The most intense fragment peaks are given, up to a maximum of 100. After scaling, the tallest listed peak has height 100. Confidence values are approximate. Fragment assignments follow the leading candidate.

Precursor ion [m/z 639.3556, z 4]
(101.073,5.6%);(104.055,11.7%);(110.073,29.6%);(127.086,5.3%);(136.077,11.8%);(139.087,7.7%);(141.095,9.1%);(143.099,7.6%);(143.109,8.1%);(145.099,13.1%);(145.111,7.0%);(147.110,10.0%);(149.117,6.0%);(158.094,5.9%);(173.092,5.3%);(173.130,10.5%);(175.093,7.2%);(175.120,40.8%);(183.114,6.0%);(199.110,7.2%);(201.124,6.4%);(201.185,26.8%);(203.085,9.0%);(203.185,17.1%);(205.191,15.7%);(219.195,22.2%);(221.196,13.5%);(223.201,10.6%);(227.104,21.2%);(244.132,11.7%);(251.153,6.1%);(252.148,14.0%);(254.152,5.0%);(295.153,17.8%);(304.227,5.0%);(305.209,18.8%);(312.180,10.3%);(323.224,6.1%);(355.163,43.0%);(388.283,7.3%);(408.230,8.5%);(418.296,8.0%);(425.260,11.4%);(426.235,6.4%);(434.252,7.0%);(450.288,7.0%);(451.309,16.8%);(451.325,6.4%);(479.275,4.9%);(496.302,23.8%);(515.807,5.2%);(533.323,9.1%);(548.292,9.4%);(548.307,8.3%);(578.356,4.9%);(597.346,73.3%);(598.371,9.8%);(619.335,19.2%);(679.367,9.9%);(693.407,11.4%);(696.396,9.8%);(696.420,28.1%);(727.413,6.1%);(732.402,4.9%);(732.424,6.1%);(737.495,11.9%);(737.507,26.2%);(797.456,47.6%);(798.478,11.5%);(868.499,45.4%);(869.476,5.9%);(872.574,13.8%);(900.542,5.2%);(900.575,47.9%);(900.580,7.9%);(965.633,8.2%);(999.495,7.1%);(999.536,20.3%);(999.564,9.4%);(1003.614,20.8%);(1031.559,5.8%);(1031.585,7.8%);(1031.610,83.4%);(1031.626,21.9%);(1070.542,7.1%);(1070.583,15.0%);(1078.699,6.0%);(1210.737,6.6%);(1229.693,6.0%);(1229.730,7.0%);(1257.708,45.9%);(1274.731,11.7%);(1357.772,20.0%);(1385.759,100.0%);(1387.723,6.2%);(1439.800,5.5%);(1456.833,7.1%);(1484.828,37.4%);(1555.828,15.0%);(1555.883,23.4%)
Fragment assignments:
175.120 → y(1)
312.180 → y(2)
425.260 → y(3)
496.302 → y(4)
597.346 → y(5)
696.420 → y(6)
797.456 → y(7)
868.499 → y(8)
999.536 → y(9)
1070.583 → y(10)
737.507 → b(1)
900.575 → b(2)
1031.610 → b(3)
1257.708 → b(5)
1385.759 → b(6)
1484.828 → b(7)
1555.883 → b(8)
158.094 → y(1)-NH3
295.153 → y(2)-NH3
408.230 → y(3)-NH3
479.275 → y(4)-NH3
426.235 → y(8)-NH3 2+
872.574 → a(2)
1003.614 → a(3)
1357.772 → a(6)
1456.833 → a(7)
173.092 → AT internal
173.130 → TV-CO internal
183.114 → TV-H2O internal
201.124 → TV internal
203.085 → AM internal
227.104 → PE internal
355.163 → PEQ internal
104.055 → imm. M
110.073 → imm. H
136.077 → imm. Y
Best hit: [iTRAQ8plex]-K[iTRAQ8plex]YMPEQVAMATVTALHR
P(correct): 99%
Next best: none
Modifications: an iTRAQ 8-plex tag on the N-terminus and an iTRAQ 8-plex tag on K1 | Elemental formula: C99[13C]14H188N30[15N]2O30S2 | Precursor mass error: -3.4 ppm | Backbone bonds with an ion: 15 of 16 | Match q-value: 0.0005 | Source protein: Fructose-bisphosphate aldolase (ALDOB, A0ABI7WN22) | Measured neutral mass: 2553.393 Da

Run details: Origin (species): Felis catus. The sample: time: 7 days post-infection. Proteins were subjected to digestion with trypsin. Data were collected on TripleTOF 5600.